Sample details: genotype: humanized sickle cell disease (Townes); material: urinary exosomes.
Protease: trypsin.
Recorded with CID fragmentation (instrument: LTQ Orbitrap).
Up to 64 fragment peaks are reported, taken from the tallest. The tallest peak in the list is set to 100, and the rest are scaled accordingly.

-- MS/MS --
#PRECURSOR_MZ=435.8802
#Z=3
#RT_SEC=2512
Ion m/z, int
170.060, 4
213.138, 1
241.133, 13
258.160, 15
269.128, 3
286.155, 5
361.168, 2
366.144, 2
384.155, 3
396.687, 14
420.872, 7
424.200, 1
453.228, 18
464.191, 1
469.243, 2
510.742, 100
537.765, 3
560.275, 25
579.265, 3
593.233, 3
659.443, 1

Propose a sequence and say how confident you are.
WVDIAKEC[+57.0215]ER, probability 0.99

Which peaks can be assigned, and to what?
a_2 258.16, b_2 286.16, y_5²⁺ 361.17, y_6²⁺ 396.69, y_7²⁺ 453.23, y_3 464.19, y_8²⁺ 510.74, y_9²⁺ 560.28, y_4 593.23